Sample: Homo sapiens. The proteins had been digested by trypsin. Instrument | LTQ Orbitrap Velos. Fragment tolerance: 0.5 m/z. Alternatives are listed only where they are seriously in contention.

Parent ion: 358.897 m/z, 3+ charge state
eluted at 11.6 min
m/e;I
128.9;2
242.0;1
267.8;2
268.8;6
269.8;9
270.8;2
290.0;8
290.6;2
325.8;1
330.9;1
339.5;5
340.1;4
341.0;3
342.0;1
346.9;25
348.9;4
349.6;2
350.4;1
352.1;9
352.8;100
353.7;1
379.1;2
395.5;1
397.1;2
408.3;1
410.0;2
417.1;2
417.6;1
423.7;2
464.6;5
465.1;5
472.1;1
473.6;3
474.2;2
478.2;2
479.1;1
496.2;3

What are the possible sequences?
LKHSLVLHK
Confidence: fairly confident, 90%

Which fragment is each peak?
b5(2+) 290.0, y6(2+) 348.9, prec-H2O(3+) 352.8, y3 397.1, y7(2+) 417.1, y4 496.2

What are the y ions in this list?
y3, y4, y6 and y7.

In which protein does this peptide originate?
Coagulation factor V (F5, P12259), residues 1064 to 1072.

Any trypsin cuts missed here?
1; cleavage was missed after K2.